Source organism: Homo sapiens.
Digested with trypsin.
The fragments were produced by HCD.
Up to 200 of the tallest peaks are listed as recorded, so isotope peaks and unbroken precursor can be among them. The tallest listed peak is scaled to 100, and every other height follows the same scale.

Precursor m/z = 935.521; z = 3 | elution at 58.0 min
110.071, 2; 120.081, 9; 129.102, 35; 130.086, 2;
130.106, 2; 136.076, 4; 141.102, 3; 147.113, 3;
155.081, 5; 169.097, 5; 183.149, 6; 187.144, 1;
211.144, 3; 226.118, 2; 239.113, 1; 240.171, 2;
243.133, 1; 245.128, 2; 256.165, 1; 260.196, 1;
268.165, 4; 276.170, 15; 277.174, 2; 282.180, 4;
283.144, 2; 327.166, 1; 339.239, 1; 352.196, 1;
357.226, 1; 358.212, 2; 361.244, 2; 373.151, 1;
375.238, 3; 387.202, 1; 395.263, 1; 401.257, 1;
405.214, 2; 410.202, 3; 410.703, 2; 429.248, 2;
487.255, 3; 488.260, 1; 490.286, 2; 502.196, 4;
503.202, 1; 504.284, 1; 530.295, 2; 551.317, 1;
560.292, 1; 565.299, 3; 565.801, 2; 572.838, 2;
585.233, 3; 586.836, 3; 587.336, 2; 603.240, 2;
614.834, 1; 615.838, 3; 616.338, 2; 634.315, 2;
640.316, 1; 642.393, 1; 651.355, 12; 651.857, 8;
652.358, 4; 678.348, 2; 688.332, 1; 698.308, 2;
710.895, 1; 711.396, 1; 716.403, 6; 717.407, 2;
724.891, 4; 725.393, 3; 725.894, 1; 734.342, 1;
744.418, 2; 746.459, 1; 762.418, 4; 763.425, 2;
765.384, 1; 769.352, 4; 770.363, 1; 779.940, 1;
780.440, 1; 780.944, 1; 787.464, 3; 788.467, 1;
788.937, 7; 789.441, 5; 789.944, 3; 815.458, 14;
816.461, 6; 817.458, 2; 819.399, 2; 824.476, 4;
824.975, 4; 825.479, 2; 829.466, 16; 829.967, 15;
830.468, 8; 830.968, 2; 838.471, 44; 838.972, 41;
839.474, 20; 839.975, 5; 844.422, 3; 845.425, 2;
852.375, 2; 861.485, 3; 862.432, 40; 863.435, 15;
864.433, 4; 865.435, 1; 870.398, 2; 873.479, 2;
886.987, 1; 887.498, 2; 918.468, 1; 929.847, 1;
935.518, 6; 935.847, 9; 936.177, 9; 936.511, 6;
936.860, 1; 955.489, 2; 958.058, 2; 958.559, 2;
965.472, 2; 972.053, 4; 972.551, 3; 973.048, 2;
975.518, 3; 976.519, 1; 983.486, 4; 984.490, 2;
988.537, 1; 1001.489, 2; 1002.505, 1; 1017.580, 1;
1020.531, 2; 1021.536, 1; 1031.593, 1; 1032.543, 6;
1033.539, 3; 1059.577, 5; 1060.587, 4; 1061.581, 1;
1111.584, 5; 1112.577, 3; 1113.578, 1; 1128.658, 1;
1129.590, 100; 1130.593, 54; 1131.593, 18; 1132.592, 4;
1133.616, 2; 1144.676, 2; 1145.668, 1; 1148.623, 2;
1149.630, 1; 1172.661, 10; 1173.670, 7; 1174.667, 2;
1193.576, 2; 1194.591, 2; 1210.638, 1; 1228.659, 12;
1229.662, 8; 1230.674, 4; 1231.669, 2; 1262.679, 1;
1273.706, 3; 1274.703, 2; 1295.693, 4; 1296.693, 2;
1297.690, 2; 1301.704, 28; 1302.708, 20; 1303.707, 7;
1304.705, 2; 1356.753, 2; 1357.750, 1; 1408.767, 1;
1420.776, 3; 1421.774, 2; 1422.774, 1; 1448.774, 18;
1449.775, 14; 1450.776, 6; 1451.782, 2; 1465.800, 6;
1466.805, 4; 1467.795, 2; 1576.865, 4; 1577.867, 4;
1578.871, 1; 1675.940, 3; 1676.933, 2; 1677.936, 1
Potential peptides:
#1 APIFMRVPFLEFKVPGIPSGMETLK: fairly confident
Calculated mass: 2803.5169 Da
Cleavages seen: 20 of 24
From protein: Sulfotransferase 1A2 (SULT1A2, P50226)
Order taken from the database: A1-P2, R6-V7, P8-F9, G20-M21
Ions assigned: 1129.590 = y11; 1130.593 = y11 isotope; 838.471 = b14 2+; 838.972 = b14 2+ isotope; 862.432 = y8; 129.102 = y1-H2O; 1301.704 = b11; 839.474 = b14 2+ 2nd isotope; 1302.708 = b11 isotope; 1448.774 = b12; 1131.593 = y11 2nd isotope; 829.466 = b14-H2O 2+; 863.435 = y8 isotope; 829.967 = b14-H2O 2+ isotope; 276.170 = FK internal; 1449.775 = b12 isotope; 815.458 = b7; 651.355 = b11 2+; 1228.659 = y12; 1172.661 = b10; 120.081 = immonium F; 651.857 = b11 2+ isotope; 830.468 = b14-H2O 2+ 2nd isotope; 1229.662 = y12 isotope; 1303.707 = b11 2nd isotope; 788.937 = b13 2+; 1173.670 = b10 isotope; 1450.776 = b12 2nd isotope; 183.149 = PI-CO internal; 1032.543 = y10; 816.461 = b7 isotope; 1059.577 = b9; 1111.584 = y11-H2O; 789.441 = b13 2+ isotope; 155.081 = PG internal; 169.097 = b2; 839.975 = b14 2+ 3rd isotope; 864.433 = y8 2nd isotope; 268.165 = PGI internal; 282.180 = b3; 762.418 = PFLEFK internal; 1230.674 = y12 2nd isotope; 502.196 = PSGME internal; 724.891 = b12 2+; 1576.865 = b13; 972.053 = b17 2+; 1577.867 = b13 isotope; 1132.592 = y11 3rd isotope; 652.358 = b11 2+ 2nd isotope; 1060.587 = b9 isotope; 565.299 = y11 2+; 725.393 = b12 2+ isotope; 487.255 = PFLE internal; 972.551 = b17 2+ isotope; 586.836 = b10 2+; 141.102 = a2; 787.464 = a7; 1420.776 = a12; 975.518 = y9; 1273.706 = a11; 789.944 = b13 2+ 2nd isotope; 1033.539 = y10 isotope; 375.238 = FKV internal; 844.422 = y8-H2O; 211.144 = PI internal; 1675.940 = b14; 147.113 = y1; 678.348 = y6; 1421.774 = a12 isotope; 1356.753 = y13; 429.248 = b4; 277.174 = FK internal isotope; 358.212 = PIF internal; 361.244 = y3; 1174.667 = b10 2nd isotope; 1274.703 = a11 isotope; 130.086 = y1-NH3; 973.048 = b17 2+ 2nd isotope; 1676.933 = b14 isotope; 565.801 = y11 2+ isotope; 587.336 = b10 2+ isotope; 130.106 = y1-H2O isotope; 763.425 = PFLEFK internal isotope; 744.418 = PIFMRV internal; 830.968 = b14-H2O 2+ 3rd isotope; 530.295 = b9 2+; 817.458 = b7 2nd isotope; 603.240 = PSGMET internal; 1304.705 = b11 3rd isotope; 405.214 = EFK internal; 1451.782 = b12 3rd isotope; 845.425 = y8-H2O isotope; 1231.669 = y12 3rd isotope; 873.479 = y16 2+; 245.128 = PF internal; 490.286 = y4; 504.284 = EFKV internal; 1210.638 = y12-H2O; 779.940 = b13-H2O 2+; 260.196 = y2; 401.257 = a4; 373.151 = PSGM internal; 780.440 = b13-H2O 2+ isotope; 243.133 = LE internal; 387.202 = EFK-H2O internal; 780.944 = b13-H2O 2+ 2nd isotope; 725.894 = b12 2+ 2nd isotope; 1578.871 = b13 2nd isotope; 614.834 = y12 2+; 765.384 = y7; 976.519 = y9 isotope; 788.467 = a7 isotope; 488.260 = PFLE internal isotope; 1357.750 = y13 isotope; 560.292 = b5; 865.435 = y8 3rd isotope; 1677.936 = b14 2nd isotope; 1422.774 = a12 2nd isotope; 1061.581 = b9 2nd isotope; 503.202 = PSGME internal isotope